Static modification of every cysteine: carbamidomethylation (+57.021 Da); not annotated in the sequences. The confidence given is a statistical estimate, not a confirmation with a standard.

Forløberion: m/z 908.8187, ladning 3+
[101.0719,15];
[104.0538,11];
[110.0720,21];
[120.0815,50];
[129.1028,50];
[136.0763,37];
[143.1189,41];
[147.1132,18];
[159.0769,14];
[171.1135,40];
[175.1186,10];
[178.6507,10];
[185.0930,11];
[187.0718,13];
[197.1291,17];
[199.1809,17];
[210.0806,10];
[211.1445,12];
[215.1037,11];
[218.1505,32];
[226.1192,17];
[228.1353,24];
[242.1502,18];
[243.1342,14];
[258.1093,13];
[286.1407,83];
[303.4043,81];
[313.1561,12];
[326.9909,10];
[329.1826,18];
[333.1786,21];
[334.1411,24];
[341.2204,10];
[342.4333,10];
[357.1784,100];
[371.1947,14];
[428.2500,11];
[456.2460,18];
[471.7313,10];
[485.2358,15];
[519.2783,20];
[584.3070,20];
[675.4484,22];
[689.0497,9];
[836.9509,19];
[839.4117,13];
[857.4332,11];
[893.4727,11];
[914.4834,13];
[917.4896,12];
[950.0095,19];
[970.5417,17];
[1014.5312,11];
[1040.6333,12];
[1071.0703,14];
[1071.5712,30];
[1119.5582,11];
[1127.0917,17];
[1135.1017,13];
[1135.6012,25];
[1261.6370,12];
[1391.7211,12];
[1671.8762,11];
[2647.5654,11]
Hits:
#1 AVDAVQIEINPLAETDKGEVISVDAK (prob. 0.99)
Modified residues: none; Matched intensity: 49%; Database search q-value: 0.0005; Observed mass: 2723.434 Da; Order taken from the database: A1-V2, P11-K17, G18-I21, S22-V23
Fragment ions: 357.1784 = b4 | 286.1407 = b3 | 129.1028 = y1-H2O | 143.1189 = a2 | 171.1135 = b2 | 218.1505 = y2 | 1071.5712 = y20²⁺ iso1 | 1135.6012 = y21²⁺ iso1 | 333.1786 = y3 | 584.3070 = b6 | 519.2783 = y5 | 950.0095 = y18²⁺ | 147.1132 = y1 | 329.1826 = a4 | 456.2460 = b5 | 101.0719 = imm. Q | 1071.0703 = y20²⁺ | 371.1947 = int. QIE | 1135.1017 = y21²⁺ | 917.4896 = y9 | 1671.8762 = y16 | 428.2500 = a5 | 893.4727 = y17²⁺ | 1014.5312 = y19²⁺ | 341.2204 = int. VQI

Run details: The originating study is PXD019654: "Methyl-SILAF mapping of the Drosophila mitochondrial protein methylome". Origin (species): Drosophila melanogaster. The digesting enzyme was trypsin. Fragmentation type: HCD.